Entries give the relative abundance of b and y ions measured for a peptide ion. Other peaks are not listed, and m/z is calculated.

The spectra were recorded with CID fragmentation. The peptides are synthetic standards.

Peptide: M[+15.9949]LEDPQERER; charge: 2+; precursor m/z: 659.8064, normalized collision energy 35
```text
261.127   27 "b2"
304.162   24 "y2"
359.186   6 "y5++"
390.169   28 "b3"
407.712   999 "y6++"
460.263   35 "y3"
465.225   97 "y7++"
505.196   157 "b4"
508.229   4 "b8++"
529.747   39 "y8++"
572.751   10 "b9++"
586.289   5 "y9++"
589.305   8 "y4"
717.364   2 "y5"
730.308   2 "b6"
814.417   309 "y6"
859.350   22 "b7"
929.444   9 "y7"
1015.451   7 "b8"
1058.486   5 "y8"
1144.494   37 "b9"
1171.570   2 "y9"
```

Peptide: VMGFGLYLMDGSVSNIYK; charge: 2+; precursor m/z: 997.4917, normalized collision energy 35
```text
288.138   50 "b3"
310.176   145 "y2"
423.260   61 "y3"
435.206   135 "b4"
492.228   89 "b5"
537.303   213 "y4"
557.266   132 "y10++"
605.312   830 "b6"
624.335   330 "y5"
695.340   119 "y12++"
723.404   375 "y6"
768.375   491 "b7"
780.392   309 "y14++"
810.436   482 "y7"
853.927   989 "y15++"
867.457   966 "y8"
881.459   737 "b8"
882.437   425 "y16++"
947.958   640 "y17++"
982.484   884 "y9"
1012.499   298 "b9"
1113.525   892 "y10"
1127.526   330 "b10"
1184.548   266 "b11"
1226.609   564 "y11"
1271.580   216 "b12"
1370.648   277 "b13"
1389.672   999 "y12"
1457.680   127 "b14"
1502.756   138 "y13"
1559.777   243 "y14"
1571.723   83 "b15"
1684.807   128 "b16"
1706.846   50 "y15"
1763.867   95 "y16"
1847.871   83 "b17"
```

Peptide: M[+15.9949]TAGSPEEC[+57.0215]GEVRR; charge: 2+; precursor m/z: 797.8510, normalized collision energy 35
```text
249.090   98 "b2"
320.127   61 "b3"
331.220   10 "y2"
377.149   31 "b4"
430.288   448 "y3"
453.217   121 "y7++"
464.181   101 "b5"
517.738   30 "y8++"
561.234   32 "b6"
566.264   490 "y9++"
609.780   93 "y10++"
616.353   73 "y5"
638.291   193 "y11++"
673.810   193 "y12++"
690.276   153 "b7"
710.795   598 "b13++"
724.333   208 "y13++"
776.383   999 "y6"
819.319   134 "b8"
905.426   420 "y7"
979.350   19 "b9"
1034.468   112 "y8"
1036.371   17 "b10"
1131.521   184 "y9"
1165.414   179 "b11"
1218.553   14 "y10"
1264.482   24 "b12"
1275.575   8 "y11"
1346.612   39 "y12"
1420.583   247 "b13"
1447.659   76 "y13"
```

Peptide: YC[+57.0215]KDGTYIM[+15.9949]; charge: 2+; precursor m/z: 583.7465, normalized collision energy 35
```text
166.053   60 "y1"
279.137   233 "y2"
284.115   1 "b4++"
324.101   385 "b2"
363.150   1 "b6++"
422.199   4 "y7++"
442.201   148 "y3"
444.681   14 "b7++"
452.196   52 "b3"
501.223   80 "b8++"
502.215   102 "y8++"
543.248   71 "y4"
567.223   108 "b4"
600.270   30 "y5"
624.245   36 "b5"
715.297   128 "y6"
725.292   173 "b6"
843.392   999 "y7"
888.356   255 "b7"
1001.440   728 "b8"
1003.422   112 "y8"
```

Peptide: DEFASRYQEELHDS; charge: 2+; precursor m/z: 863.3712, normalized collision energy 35
```text
245.077   4 "b2"
358.136   144 "y3"
392.145   15 "b3"
435.193   2 "b7++"
463.182   9 "b4"
471.220   70 "y4"
499.222   3 "b8++"
550.214   8 "b5"
563.744   17 "b9++"
588.768   4 "y9++"
600.262   61 "y5"
628.265   44 "b10++"
632.284   15 "y10++"
667.802   10 "y11++"
684.807   26 "b11++"
706.315   75 "b6"
729.305   56 "y6"
741.336   163 "y12++"
753.336   539 "b12++"
805.858   251 "y13++"
810.850   999 "b13++"
869.379   16 "b7"
997.437   123 "b8"
1020.427   45 "y8"
1126.480   200 "b9"
1176.528   12 "y9"
1255.523   335 "b10"
1263.560   28 "y10"
1334.597   14 "y11"
1368.607   662 "b11"
1481.666   4 "y12"
1505.666   2 "b12"
```